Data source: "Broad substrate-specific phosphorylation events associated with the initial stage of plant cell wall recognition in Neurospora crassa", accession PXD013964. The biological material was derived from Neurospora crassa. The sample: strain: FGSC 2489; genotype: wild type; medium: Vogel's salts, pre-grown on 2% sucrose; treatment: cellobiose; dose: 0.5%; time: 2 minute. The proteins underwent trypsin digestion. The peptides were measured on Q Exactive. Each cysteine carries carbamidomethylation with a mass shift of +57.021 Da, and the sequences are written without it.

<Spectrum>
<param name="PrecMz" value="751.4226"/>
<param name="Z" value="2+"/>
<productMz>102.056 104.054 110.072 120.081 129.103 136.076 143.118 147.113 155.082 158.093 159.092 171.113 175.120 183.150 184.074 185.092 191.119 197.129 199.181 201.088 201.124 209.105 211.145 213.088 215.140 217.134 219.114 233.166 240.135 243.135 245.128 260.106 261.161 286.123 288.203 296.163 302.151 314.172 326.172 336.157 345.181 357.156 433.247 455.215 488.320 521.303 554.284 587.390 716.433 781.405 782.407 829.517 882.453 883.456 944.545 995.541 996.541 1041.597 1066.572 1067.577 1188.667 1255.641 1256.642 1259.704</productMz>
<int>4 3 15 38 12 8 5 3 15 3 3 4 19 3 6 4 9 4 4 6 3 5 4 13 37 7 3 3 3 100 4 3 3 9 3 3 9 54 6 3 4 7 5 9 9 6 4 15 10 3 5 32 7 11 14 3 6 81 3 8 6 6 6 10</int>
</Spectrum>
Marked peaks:
mz,ion
102.06,immonium E
120.08,immonium F
158.09,y1-NH3
175.12,y1
185.09,int(PD-CO)
191.12,int(AF-CO)
201.09,int(EA)
201.12,int(SI)
213.09,int(PD)
215.14,a2
217.13,int(FP-CO)
219.11,int(AF)
243.14,b2
245.13,int(FP)
288.20,y2
296.16,b3-H2O
314.17,b3
326.17,int(PDL)
455.22,int(PDLE)
488.32,y4
521.30,y9^2
554.28,int(PDLEV)
587.39,y5
716.43,y6
829.52,y7
944.55,y8
1041.60,y9
1188.67,y10
1259.70,y11
First choice: LEAFPDLEVSIIR
Match probability: 0.90
Runners-up: none
Mods: none
Calculated monoisotopic mass: 1500.8188 Da
Share of listed intensity explained: 72%
Bond coverage: 10 of 12
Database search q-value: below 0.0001